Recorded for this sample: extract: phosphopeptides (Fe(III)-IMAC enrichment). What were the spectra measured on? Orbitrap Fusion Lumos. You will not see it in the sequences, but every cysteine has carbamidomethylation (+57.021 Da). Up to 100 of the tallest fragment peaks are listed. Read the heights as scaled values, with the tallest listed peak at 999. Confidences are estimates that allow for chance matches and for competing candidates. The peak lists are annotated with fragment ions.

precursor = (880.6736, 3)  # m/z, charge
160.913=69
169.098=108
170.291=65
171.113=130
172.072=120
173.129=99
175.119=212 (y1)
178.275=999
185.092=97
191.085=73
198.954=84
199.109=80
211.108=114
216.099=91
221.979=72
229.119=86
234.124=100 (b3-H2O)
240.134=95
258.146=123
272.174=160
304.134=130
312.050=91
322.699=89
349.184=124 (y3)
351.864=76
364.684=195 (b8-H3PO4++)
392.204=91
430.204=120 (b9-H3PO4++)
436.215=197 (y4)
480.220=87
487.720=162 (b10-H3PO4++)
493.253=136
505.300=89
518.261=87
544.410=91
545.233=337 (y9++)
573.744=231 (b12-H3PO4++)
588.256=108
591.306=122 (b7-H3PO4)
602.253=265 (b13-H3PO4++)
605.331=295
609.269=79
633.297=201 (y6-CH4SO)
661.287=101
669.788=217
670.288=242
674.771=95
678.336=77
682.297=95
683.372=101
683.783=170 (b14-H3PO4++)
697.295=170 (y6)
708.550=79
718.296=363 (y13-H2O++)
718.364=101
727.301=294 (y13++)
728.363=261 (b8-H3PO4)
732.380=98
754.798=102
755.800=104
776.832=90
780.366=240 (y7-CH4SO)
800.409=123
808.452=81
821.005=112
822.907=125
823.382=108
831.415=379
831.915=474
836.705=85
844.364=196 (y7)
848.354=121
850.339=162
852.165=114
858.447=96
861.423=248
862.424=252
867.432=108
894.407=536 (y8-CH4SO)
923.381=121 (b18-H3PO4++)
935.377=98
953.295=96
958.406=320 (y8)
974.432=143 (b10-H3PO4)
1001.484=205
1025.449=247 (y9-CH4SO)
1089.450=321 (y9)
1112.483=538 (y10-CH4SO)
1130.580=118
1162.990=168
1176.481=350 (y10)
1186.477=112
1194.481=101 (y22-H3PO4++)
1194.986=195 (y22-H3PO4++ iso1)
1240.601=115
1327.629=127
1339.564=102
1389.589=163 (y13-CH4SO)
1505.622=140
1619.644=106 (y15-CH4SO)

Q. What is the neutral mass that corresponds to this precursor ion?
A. M = (m/z − 1.00728) × 3 = 2638.999 Da.

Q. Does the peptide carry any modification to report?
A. Yes, it carries phosphorylation on S4 and oxidation on M20.

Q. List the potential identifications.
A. GPPS[+79.9663]RGGHMDDGGYSMNFNM[+15.9949]SSSR (0.99)

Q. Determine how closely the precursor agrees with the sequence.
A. The mass error is 0.0 ppm, as the calculated m/z is 880.6736.

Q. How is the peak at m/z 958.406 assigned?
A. It is y8 at m/z 958.406: the last 8 residues (NFNMSSSR), charge 1+.

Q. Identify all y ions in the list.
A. y1, y3, y4, y6, y7, y8, y9, y10 and y13.